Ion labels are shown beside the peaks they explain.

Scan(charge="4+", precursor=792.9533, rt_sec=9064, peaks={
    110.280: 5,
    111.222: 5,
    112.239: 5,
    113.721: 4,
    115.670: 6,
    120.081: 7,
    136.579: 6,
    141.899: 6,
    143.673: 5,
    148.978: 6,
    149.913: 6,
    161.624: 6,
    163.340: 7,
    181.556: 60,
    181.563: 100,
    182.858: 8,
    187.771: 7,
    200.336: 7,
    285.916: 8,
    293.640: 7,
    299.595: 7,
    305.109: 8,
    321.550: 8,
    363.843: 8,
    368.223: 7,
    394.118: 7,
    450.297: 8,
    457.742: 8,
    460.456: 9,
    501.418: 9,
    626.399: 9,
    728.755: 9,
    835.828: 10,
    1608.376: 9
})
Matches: none found
Measured neutral mass: 3167.784 Da

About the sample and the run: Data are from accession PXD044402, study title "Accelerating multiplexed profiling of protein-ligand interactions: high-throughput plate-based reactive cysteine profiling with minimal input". The analysed material came from Homo sapiens. The study develops a plate-based, low-input, 18-plex TMT reactive cysteine profiling platform and uses it to screen electrophile libraries and covalent drugs for cysteine engagement in native human cell proteomes. Compound-treated lysates are labelled with a desthiobiotin iodoacetamide probe, multiplexed with TMT, enriched on streptavidin and analysed by LC-MS/MS. Experimental condition: strain: HEK293T; material: cell lysate; extract: DBIA-labelled cysteine peptides, streptavidin enrichment. Proteolytic enzyme: trypsin. Spectra from Orbitrap Eclipse, fragmentation method HCD.